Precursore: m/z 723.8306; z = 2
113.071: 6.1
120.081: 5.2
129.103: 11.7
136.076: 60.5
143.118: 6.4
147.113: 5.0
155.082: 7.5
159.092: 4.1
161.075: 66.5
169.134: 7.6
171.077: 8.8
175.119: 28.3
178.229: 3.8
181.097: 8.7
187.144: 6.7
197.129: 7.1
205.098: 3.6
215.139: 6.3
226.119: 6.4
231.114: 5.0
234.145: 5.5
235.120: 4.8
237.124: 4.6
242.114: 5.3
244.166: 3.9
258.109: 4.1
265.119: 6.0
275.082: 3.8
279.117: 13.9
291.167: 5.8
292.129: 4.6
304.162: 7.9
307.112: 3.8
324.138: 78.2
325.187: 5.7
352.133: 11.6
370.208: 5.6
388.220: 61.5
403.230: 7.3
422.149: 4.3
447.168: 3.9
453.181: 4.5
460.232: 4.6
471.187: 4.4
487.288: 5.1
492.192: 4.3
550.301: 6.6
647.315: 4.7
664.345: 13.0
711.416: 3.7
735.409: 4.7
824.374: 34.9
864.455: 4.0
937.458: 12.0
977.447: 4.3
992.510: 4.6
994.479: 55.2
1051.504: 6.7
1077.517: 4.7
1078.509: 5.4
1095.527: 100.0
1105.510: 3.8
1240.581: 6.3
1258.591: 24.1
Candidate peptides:
  [+57.0215]-MYTGLC[+57.0215]NFVER (fair)
  M[+57.0215]YTGLC[+57.0215]NFVER (speculative)
The peaks do not settle the modification site.
Peak annotations, taking the likeliest candidate: 120.081 is imm(F), 136.076 is imm(Y), 161.075 is a1, 175.119 is y1, 237.124 is internal YT-CO, 265.119 is internal YT, 275.082 is internal C[+57.0215]N, 304.162 is y2, 324.138 is a2, 352.133 is b2, 403.230 is y3, 422.149 is internal C[+57.0215]NF, 453.181 is b3, 460.232 is y7-H2O++, 492.192 is b4-H2O, 550.301 is y4, 647.315 is y5-NH3, 664.345 is y5, 824.374 is y6, 937.458 is y7, 977.447 is y8-NH3, 994.479 is y8, 1077.517 is y9-H2O, 1078.509 is y9-NH3, 1095.527 is y9, 1240.581 is y10-H2O, 1258.591 is y10

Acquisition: Species of origin: Homo sapiens. Sample conditions: material: nucleus pulposus; treatment: ex vivo explant culture with heavy arginine and lysine in hypoxia (1% oxygen); time: 7 days; medium: arginine- and lysine-free alpha-MEM with 10% dialysed FBS, Arg6 and Lys4. The peptides result from digestion with trypsin. Mass spectrometer Orbitrap Fusion Lumos, fragmentation HCD.